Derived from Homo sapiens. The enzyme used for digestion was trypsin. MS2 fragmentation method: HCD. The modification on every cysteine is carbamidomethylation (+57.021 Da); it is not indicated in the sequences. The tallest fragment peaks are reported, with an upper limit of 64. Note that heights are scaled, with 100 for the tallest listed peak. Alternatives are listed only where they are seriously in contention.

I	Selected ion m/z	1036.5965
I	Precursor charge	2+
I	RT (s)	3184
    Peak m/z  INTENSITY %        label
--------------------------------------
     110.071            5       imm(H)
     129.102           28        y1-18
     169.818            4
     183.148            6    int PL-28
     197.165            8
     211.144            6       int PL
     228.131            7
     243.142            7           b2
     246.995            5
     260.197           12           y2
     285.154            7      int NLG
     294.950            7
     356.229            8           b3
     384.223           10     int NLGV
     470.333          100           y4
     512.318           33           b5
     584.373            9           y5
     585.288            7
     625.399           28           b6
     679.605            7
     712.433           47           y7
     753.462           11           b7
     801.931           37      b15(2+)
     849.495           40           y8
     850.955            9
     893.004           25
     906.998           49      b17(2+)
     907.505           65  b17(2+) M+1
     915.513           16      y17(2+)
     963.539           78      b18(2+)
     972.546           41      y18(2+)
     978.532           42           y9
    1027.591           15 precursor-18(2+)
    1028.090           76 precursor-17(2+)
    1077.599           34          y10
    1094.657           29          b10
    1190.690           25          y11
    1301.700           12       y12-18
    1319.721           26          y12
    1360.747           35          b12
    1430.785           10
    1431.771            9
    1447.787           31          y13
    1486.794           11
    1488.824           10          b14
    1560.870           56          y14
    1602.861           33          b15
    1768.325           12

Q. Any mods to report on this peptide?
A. No, none to report.

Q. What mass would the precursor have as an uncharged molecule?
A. 2071.178 Da = 2 × (m/z − 1.00728).

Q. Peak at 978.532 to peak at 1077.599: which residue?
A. The interval measures 99.067 and matches valine (V), residue mass 99.068.

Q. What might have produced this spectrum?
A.
  KNLGVIQELVEHGANPLLK (prob. 99%)

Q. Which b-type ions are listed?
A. b2, b3, b5, b6, b7, b10, b12, b14, b15, b17 and b18.

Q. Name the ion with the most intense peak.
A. You are looking at y4 at m/z 470.333, which corresponds to the last 4 residues (PLLK), charge 1+.

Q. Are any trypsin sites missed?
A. Yes, 1; the enzyme did not cut after K1.